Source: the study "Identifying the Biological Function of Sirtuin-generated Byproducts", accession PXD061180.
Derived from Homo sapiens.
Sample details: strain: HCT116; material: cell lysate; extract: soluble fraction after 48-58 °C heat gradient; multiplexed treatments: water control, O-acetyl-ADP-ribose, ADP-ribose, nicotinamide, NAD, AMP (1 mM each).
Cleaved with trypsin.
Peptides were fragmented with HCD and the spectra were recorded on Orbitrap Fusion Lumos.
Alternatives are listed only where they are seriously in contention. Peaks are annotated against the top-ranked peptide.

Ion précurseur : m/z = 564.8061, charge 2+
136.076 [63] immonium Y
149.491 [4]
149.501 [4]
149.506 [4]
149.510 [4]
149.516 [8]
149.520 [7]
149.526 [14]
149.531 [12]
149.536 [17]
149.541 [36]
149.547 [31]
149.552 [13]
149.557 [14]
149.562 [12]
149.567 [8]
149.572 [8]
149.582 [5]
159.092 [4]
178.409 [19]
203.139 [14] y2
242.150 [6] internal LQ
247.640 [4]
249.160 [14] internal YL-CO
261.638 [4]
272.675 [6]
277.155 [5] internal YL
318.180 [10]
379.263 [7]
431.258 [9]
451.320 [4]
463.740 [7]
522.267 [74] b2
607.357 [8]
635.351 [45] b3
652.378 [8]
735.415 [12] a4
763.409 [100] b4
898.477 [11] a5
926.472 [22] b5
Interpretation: (+304.21)-GC(+57.02)LQYLA
Posterior probability: 85%
Other candidates: none found
Elemental formula: C44[13C]7H82N10[15N]2O14S
Calculated monoisotopic mass: 1127.5970 Da
Precursor mass error: +0.6 ppm
Share of listed intensity explained: 56%
Source protein: F-actin-uncapping protein LRRC16A (CARMIL1, Q5VZK9)
Protein positions: 389-395
Species: Homo sapiens
Precursor neutral mass: 1127.598 Da
Cleavage: one end was not made by the enzyme
Residues the ladder does not order: G1-C2, L6-A7